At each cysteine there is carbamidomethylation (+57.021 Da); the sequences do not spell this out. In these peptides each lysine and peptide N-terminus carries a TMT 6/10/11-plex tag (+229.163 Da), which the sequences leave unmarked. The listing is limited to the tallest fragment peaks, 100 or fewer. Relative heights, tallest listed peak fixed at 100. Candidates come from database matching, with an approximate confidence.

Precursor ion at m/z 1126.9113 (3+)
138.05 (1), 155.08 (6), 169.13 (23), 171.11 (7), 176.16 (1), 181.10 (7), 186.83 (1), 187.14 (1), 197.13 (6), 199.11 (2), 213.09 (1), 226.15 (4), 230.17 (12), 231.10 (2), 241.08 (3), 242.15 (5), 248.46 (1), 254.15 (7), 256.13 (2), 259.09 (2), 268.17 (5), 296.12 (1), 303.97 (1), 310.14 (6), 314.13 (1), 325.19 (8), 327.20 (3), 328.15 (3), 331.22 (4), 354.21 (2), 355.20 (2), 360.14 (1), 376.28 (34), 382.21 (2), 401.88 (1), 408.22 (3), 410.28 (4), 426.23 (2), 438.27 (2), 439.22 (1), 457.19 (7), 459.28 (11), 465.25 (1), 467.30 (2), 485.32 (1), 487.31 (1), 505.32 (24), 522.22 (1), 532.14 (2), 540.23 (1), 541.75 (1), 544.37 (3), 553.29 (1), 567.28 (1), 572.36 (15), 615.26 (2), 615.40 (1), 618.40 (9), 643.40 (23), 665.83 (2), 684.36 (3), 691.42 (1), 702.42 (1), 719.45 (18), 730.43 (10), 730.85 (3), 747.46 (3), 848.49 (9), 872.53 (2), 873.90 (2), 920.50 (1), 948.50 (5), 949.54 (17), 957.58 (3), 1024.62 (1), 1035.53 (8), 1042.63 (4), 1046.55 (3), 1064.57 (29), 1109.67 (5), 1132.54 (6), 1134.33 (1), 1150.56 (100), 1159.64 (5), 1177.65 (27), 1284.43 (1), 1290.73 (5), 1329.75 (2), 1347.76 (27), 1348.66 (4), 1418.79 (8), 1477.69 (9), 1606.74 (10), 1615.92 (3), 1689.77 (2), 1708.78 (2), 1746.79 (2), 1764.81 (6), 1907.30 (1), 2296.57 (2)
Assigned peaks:
155.08,int(GP)
169.13,int(PV-CO)
171.11,int(VA)
181.10,int(PT-H2O)
197.13,int(PV)
199.11,int(PT)
213.09,int(DP)
230.17,whole tag
231.10,int(TE)
241.08,int(EE-H2O)
242.15,int(QL)
254.15,int(GPV)
256.13,int(TGP)
259.09,int(EE)
268.17,int(PVA)
296.12,int(DPT-H2O)
310.14,int(PTE-H2O)
314.13,int(DPT)
325.19,int(GPVA)
328.15,int(PTE)
331.22,b1+
355.20,int(TGPV)
360.14,int(TEE)
376.28,y1+
438.27,int(PVAGI)
457.19,int(PTEE)
459.28,b2+
487.31,y2-H2O+
505.32,y2+
544.37,a3+
572.36,b3+
615.26,int(PTEETG)
615.40,a4+
618.40,y3+
643.40,b4+
702.42,y4-NH3+
719.45,y4+
730.43,b5+
848.49,y5+
920.50,a6+
948.50,b6+
949.54,y6+
1035.53,b7+
1046.55,y7-H2O+
1064.57,y7+
1132.54,b8-H2O+
1150.56,b8+
1159.64,y8-H2O+
1177.65,y8+
1290.73,y9+
1329.75,y10-H2O+
1347.76,y10+
1348.66,b10+
1418.79,y11+
1477.69,b11+
1606.74,b12+
1689.77,b13-H2O+
1746.79,b14-H2O+
1764.81,b14+
Plausible peptides:
#1 TQLASW(+31.99)SDPTEETGPVAGILDTETLEK | 90%
Mods: dioxidation on W6; Calculated mass: 3377.7132 Da; Explained intensity: 87%; Backbone bonds with an ion: 23 of 26; Neutral mass: 3377.712 Da

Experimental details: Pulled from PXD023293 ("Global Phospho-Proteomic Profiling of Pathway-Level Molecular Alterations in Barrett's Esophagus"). Species: Homo sapiens. The sample: material: esophageal biopsy; multiplexed: Barrett's esophagus, paired adjacent normal and non-Barrett's control biopsies. Cleavage enzyme: trypsin. The data come from Q Exactive HF-X. Fragment peaks have been charge-reduced to 1+ wherever their charge could be determined.